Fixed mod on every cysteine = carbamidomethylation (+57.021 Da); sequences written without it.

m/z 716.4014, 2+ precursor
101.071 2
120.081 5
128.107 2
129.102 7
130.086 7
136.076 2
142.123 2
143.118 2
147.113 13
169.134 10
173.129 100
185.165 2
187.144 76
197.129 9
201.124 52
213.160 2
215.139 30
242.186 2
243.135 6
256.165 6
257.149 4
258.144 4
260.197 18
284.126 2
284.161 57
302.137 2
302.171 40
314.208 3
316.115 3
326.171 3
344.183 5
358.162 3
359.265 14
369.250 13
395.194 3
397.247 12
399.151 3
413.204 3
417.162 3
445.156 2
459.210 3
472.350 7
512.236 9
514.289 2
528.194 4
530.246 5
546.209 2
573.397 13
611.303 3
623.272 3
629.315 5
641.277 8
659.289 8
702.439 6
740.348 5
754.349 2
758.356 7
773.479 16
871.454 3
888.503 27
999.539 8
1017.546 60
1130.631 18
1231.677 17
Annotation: 147.11 is y(1) | 260.20 is y(2) | 359.27 is y(3) | 472.35 is y(4) | 573.40 is y(5) | 702.44 is y(6) | 773.48 is y(7) | 888.50 is y(8) | 1017.55 is y(9) | 1130.63 is y(10) | 1231.68 is y(11) | 201.12 is b(2) | 302.17 is b(3) | 129.10 is y(1)-H2O | 130.09 is y(1)-NH3 | 242.19 is y(2)-H2O | 999.54 is y(9)-H2O | 284.16 is b(3)-H2O | 397.25 is b(4)-H2O | 173.13 is a(2) | 185.17 is internal LV-CO | 187.14 is internal LT-CO | 197.13 is internal LT-H2O | 213.16 is internal LV | 215.14 is internal LT | 243.14 is internal IE | 284.13 is internal AET-H2O | 302.14 is internal AET | 314.21 is internal TLV | 316.12 is internal EDA | 326.17 is internal TIE-H2O | 344.18 is internal TIE | 358.16 is internal IED | 417.16 is internal DAET | 445.16 is internal EDAE | 459.21 is internal TIED
First choice: SLTIEDAETLVLK
Estimated confidence: 0.99
Theoretical neutral mass: 1430.7868 Da; Mass error: +1.0 ppm; Explained intensity: 84%; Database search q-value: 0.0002; Measured neutral mass: 1430.788 Da; Order taken from the database: S1-L2

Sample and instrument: The origin of the sample is Verticillium dahliae JR2. The sample: strain: JR2; material: mycelium; medium: potato dextrose medium; time: 5 days growth; extract: GFP-Trap pull-down eluate. For digestion, trypsin was used. The spectra were recorded on Q Exactive HF. Fragments with a clear isotope pattern were recalculated as singly charged ions.